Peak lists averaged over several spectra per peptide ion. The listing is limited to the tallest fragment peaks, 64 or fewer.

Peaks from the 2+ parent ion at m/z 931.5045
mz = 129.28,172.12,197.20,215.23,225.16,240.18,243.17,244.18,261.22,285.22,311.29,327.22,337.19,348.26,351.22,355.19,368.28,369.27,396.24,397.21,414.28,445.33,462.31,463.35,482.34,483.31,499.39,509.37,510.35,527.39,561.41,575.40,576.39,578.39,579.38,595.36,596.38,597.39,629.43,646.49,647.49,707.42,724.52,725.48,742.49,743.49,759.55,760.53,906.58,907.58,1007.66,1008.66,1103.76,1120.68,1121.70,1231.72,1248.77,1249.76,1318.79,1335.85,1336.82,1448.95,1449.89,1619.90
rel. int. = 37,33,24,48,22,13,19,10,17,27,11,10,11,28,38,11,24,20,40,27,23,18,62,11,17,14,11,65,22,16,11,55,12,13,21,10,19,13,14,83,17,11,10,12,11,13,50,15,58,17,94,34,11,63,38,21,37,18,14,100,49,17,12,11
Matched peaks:
261.22	y2
348.26	y3
462.31	y4
575.40	y5
646.49	y6
759.55	y7
906.58	y8
1007.66	y9
1120.68	y10
1248.77	y11
1335.85	y12
1448.95	y13
1619.90	y15
243.17	b2
414.28	b4
527.39	b5
742.49	b7
129.28	y1-H2O
629.43	y6-NH3
1231.72	y11-NH3
1318.79	y12-NH3
225.16	b2-H2O
396.24	b4-H2O
509.37	b5-H2O
596.38	b6-H2O
724.52	b7-H2O
215.23	a2
499.39	a5
1103.76	b10 or y10-NH3
463.35	y4 13C
576.39	y5 13C
647.49	y6 13C
760.53	y7 13C
907.58	y8 13C
1008.66	y9 13C
1121.70	y10 13C
1249.76	y11 13C
1336.82	y12 13C
1449.89	y13 13C
Best match: EIGNLSQLTFLALNSNK
Match confidence: 99%
Runners-up: none found
Mods: none
Monoisotopic mass: 1860.9945 Da

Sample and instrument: This one is from Zea mays. Frag. method: HCD. Fragment tolerance: 0.5 m/z.